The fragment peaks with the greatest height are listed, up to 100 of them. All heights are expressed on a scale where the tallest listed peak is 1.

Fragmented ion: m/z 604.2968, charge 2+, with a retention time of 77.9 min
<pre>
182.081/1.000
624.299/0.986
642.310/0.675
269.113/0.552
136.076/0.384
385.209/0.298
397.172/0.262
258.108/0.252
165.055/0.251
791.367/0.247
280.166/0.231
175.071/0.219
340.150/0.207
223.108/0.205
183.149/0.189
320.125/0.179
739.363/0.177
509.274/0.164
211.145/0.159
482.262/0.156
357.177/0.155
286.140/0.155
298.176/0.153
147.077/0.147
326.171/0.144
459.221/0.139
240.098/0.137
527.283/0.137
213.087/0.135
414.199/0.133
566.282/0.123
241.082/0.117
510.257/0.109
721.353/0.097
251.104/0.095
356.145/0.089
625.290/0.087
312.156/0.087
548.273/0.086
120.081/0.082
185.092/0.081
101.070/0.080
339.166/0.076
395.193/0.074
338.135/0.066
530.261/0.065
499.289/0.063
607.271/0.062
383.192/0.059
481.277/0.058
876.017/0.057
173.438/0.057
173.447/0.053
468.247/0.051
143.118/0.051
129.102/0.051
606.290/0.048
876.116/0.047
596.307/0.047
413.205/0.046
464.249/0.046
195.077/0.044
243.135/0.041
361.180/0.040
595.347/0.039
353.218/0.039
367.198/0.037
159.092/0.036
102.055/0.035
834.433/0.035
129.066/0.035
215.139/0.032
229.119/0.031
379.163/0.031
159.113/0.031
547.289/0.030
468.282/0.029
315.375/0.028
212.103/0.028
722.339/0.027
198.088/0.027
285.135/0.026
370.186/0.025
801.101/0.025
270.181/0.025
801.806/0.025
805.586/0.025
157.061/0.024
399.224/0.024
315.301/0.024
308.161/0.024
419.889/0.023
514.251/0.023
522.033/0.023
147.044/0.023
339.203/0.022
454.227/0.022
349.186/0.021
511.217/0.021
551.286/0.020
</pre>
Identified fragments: y1 +Y 182.081, y2 +S 269.113, y3 +S 356.145, y5 +PL 566.282, b2 +QE 258.108, b3 +V 357.177, b4 +G 414.199, b5 +I 527.283, b6 +D 642.310, b7 +P 739.363, y2-H2O 251.104, y3-H2O 338.135, y5-H2O 548.273, b2-H2O 240.098, b2-NH3 241.082, b3-H2O 339.166, b3-NH3 340.150, b4-NH3 397.172, b5-H2O 509.274, b5-NH3 510.257, b6-H2O 624.299, b7-H2O 721.353, b7-NH3 722.339, b8-H2O 834.433, a1 101.070, a5 499.289, SS-CO internal 147.077, SS-H2O internal 157.061, SS internal 175.071, PL-CO internal 183.149, DP-CO internal 185.092, PL internal 211.145, DP internal 213.087, EV internal 229.119, VGI internal 270.181, PLS-H2O internal 280.166, EVG internal 286.140, PLS internal 298.176, IDP internal 326.171, GIDP internal 383.192, VGID internal 385.209, EVGI internal 399.224, DPLS internal 413.205, imm(E) 102.055, imm(Y) 136.076
Best hit: QEVGIDPLSSY
ID confidence: firm, 99%
Calculated monoisotopic mass: 1206.5768 Da
Mass error: +1.8 ppm
Matched intensity: 73%
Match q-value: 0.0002
Protein match: TBC1 domain family member 5 (TBC1D5, Q92609)
Location: 17-27
Measured neutral mass: 1206.579 Da
Order not shown by the fragments: Q1-E2

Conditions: Source organism: Homo sapiens. Cryomilled cells lysed in IGEPAL buffer; HLA-I complexes captured with W6/32 antibody, eluted with 10% acetic acid, RP-HPLC fractionated into 48 fractions concatenated to 10; nanoLC C18 Orbitrap Fusion DDA, HCD, no enzyme. No digest: the peptides were measured without adding a protease. Instrument | Orbitrap Fusion.